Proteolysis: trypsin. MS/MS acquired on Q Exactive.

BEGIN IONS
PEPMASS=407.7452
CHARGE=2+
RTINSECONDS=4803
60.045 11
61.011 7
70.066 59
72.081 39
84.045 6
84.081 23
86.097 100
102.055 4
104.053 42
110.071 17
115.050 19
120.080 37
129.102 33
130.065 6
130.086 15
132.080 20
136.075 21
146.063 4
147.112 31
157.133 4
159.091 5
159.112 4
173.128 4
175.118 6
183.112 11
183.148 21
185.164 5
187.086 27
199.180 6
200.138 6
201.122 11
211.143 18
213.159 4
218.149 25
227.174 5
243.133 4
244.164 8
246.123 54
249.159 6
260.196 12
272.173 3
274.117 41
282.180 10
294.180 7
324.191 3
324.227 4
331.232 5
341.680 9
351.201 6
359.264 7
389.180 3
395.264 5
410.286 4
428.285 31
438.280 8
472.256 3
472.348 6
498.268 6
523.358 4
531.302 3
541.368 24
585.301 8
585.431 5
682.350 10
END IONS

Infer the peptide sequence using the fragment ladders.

Neutral mass 813.476 Da (precursor m/z 407.7452, 2+).

y series from the C-terminal end, starting value H2O + H+ (19.018):
y1 147.112: +128.094 = K
y2 218.149: +71.037 = A
y3 331.232: +113.083 = L/I
y4 428.285: +97.053 = P
y5 541.368: +113.083 = L/I
Whole peptide (MH+) minus the last y ion: 273.12 = maybe C(+57.02) + L/I, or S + W; order not shown

That gives (273.12 Da)LPLAK; these steps do not settle the rest. Any L could be I.

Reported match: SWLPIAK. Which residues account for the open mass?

273.12 Da is SW, whose residues add up to 273.111.
Peptide mass: 813.475 Da (calculated).

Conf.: very high
What each peak is: 60.05 = a1 | 70.07 = imm. P | 84.08 = imm. K-NH3 | 86.10 = imm. L/I | 129.10 = y1-H2O | 130.09 = y1-NH3 | 147.11 = y1 | 159.09 = imm. W | 183.15 = internal-LP-CO | 200.14 = y2-H2O | 201.12 = y2-NH3 | 211.14 = internal-LP | 218.15 = y2 | 246.12 = a2 | 274.12 = b2 | 282.18 = internal-PIA | 324.23 = internal-LPI | 331.23 = y3 | 395.26 = internal-LPIA | 428.29 = y4 | 541.37 = y5
Probably co-isolated: MPSFGFK (2+, m/z 407.20): 294.18 = y2 | 351.20 = y3 | 498.27 = y4 | 585.30 = y5 | 682.35 = y6